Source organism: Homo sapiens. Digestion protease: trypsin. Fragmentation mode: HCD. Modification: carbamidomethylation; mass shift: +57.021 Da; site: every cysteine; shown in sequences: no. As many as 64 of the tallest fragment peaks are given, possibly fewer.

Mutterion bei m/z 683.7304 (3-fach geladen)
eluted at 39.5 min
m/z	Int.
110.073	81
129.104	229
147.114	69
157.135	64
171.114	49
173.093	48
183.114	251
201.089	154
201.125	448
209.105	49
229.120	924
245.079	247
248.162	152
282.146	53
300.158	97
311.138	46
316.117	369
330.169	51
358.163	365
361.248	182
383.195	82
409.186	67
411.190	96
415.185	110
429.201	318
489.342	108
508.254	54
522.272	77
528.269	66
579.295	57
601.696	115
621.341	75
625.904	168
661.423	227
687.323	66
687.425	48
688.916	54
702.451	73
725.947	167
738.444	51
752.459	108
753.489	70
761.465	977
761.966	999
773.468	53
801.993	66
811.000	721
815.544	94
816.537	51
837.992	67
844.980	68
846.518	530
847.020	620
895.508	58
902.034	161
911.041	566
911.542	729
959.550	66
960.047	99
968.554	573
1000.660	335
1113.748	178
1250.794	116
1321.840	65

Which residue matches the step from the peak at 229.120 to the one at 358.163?
Taking the difference yields 129.043, in agreement with glutamate (E), residue mass 129.043.

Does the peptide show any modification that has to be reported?
None to report.

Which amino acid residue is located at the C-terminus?
The residue is lysine (K).

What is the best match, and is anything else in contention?
  LDEAVAEAHLGKLNVKLTK [high, 99%]

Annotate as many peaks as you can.
110.073 → imm H
129.104 → y1-18
147.114 → y1
171.114 → internal-AV
173.093 → internal-EA-28
201.089 → internal-EA
201.125 → a2
209.105 → internal-AH
229.120 → b2
245.079 → internal-DE
248.162 → y2
282.146 → internal-EAV-18
300.158 → internal-EAV
316.117 → internal-DEA
330.169 → a3
358.163 → b3
361.248 → y3
409.186 → internal-AEAH
411.190 → b4-18
415.185 → internal-DEAV
429.201 → b4
489.342 → y4
528.269 → b5
625.904 → y11^2+
661.423 → y12^2+
702.451 → y6
725.947 → y13^2+
752.459 → y14-18^2+
761.465 → y14^2+
761.966 → y14^2+ isotope
801.993 → y15-18^2+
811.000 → y15^2+
815.544 → y7
844.980 → b16^2+
846.518 → y16^2+
847.020 → y16^2+ isotope
902.034 → y17-18^2+
911.041 → y17^2+
911.542 → y17^2+ isotope
959.550 → y18-18^2+
960.047 → y18-17^2+
968.554 → y18^2+
1000.660 → y9
1113.748 → y10
1250.794 → y11
1321.840 → y12

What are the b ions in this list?
b2, b3, b4, b5 and b16.

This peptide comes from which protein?
Adenosylhomocysteinase (AHCY, P23526), residues 390 to 408.

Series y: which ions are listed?
y1, y2, y3, y4, y6, y7, y9, y10, y11, y12, y13, y14, y15, y16, y17 and y18.

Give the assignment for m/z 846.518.
m/z 846.518, ion y16^2+, the last 16 residues (AVAEAHLGKLNVKLTK), charge 2+.